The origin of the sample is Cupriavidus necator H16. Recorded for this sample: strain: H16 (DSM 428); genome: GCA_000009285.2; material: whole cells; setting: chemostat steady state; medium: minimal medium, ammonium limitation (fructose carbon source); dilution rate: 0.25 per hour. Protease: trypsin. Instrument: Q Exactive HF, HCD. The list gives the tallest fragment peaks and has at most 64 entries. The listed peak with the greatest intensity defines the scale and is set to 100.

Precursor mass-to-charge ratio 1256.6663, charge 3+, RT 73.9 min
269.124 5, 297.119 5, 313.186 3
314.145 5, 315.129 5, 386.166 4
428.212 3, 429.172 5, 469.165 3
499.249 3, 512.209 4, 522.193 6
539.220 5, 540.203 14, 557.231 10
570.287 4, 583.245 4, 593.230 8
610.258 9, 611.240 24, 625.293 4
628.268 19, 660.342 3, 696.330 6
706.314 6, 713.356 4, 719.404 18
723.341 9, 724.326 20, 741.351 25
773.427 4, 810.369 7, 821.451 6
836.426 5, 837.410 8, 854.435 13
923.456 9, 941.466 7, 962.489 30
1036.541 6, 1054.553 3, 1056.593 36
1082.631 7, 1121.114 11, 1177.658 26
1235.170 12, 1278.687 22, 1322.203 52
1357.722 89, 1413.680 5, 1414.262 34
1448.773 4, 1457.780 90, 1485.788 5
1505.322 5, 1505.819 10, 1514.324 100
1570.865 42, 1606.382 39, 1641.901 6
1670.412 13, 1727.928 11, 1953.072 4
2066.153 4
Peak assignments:
m/z 297.119: b4-NH3
m/z 313.186: internal GAAI
m/z 314.145: b4
m/z 315.129: internal AADG
m/z 429.172: b5
m/z 469.165: b6-NH3
m/z 539.220: b7-H2O
m/z 540.203: b7-NH3
m/z 557.231: b7
m/z 610.258: b8-H2O
m/z 611.240: b8-NH3
m/z 628.268: b8
m/z 713.356: a9
m/z 719.404: y7
m/z 723.341: b9-H2O
m/z 724.326: b9-NH3
m/z 741.351: b9
m/z 821.451: y15++
m/z 836.426: b10-H2O
m/z 837.410: b10-NH3
m/z 854.435: b10
m/z 923.456: b11-H2O
m/z 941.466: b11
m/z 962.489: y9
m/z 1036.541: b12-H2O
m/z 1054.553: b12
m/z 1056.593: y19++
m/z 1121.114: y20++
m/z 1177.658: y21++
m/z 1235.170: y22++
m/z 1278.687: y23++
m/z 1322.203: y24++
m/z 1357.722: y25++
m/z 1414.262: y26++
m/z 1448.773: y27-H2O++
m/z 1457.780: y27++
m/z 1485.788: y14
m/z 1505.322: y28-H2O++
m/z 1505.819: y28-NH3++
m/z 1514.324: y28++
m/z 1570.865: y29++
m/z 1606.382: y30++
m/z 1641.901: y15
m/z 1670.412: y32++
m/z 1727.928: y33++
Suggested sequence: GNAADGAAILSIASSDIEPFLIRPLVVDQDTLATSAR
Assignment confidence: 99%
Mods: none
Error: +0.8 ppm
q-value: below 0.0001
Protein match: LysM peptidoglycan-binding domain-containing protein (H16_A3701, Q0K5G4)
Position in protein: 151-187
Protein's organism: Cupriavidus necator
Residues the ladder does not order: G1-A4, G6-A7, P19-I22, P24-D28, Q29-D30, T31-R37